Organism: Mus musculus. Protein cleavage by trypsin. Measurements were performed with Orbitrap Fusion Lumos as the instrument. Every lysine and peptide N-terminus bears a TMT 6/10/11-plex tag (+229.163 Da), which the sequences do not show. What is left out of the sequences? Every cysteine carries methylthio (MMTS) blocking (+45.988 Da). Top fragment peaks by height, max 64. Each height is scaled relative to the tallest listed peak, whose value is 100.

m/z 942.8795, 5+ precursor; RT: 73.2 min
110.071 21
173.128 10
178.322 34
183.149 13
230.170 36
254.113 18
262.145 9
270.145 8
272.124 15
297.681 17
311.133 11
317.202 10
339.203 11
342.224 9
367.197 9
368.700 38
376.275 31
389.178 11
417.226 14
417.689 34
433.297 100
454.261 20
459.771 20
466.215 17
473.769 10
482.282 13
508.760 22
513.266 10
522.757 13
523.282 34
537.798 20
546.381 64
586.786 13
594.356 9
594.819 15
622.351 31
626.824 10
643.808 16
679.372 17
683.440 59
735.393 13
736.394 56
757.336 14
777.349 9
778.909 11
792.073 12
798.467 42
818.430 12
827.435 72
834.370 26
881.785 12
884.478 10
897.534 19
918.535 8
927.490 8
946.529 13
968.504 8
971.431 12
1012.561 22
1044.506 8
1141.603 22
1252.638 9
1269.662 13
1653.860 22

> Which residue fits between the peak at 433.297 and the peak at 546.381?
Peak-to-peak difference 113.084; matches leucine or isoleucine (L/I), residue mass 113.084.

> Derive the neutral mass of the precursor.
4709.361 Da. Working: subtract the proton mass 1.00728 from the m/z, then multiply by 5.

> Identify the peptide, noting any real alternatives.
SHS[Phospho]VGGPLQNIDFSQRPFHGVSTVSLPSSLQEDVDHLGK
Confidence: confident

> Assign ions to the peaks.
110.071 [H immonium], 230.170 [intact tag], 254.113 [internal-PSS-18], 262.145 [b3-98^2+], 272.124 [internal-PSS], 311.133 [b3^2+], 317.202 [b1], 339.203 [internal-PLQ], 342.224 [y4^2+], 368.700 [b6-98^2+], 376.275 [y1], 389.178 [b5^2+], 417.226 [b7-98^2+], 417.689 [b6^2+], 433.297 [y2], 454.261 [b2], 466.215 [b7^2+], 473.769 [b8-98^2+], 513.266 [internal-PSSLQ], 522.757 [b8^2+], 523.282 [b3-98], 537.798 [b9-98^2+], 546.381 [y3], 586.786 [b9^2+], 594.819 [b10-98^2+], 622.351 [b4-98], 626.824 [y9-17^2+], 643.808 [b10^2+], 679.372 [b5-98], 683.440 [y4], 735.393 [y11^2+], 736.394 [b6-98], 777.349 [b5], 778.909 [y12^2+], 798.467 [y5], 818.430 [y13-18^2+], 827.435 [y13^2+], 834.370 [b6], 897.534 [y6], 927.490 [y15^2+], 946.529 [b8-98], 1012.561 [y7], 1044.506 [b8], 1141.603 [y8], 1252.638 [y9-17], 1269.662 [y9], 1653.860 [y13]

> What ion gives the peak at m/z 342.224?
It is y4^2+ at m/z 342.224: the last 4 residues (HLGK), charge 2+.

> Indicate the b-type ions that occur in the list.
b1, b2, b3, b5, b6, b7, b8, b9 and b10.

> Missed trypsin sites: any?
None were missed.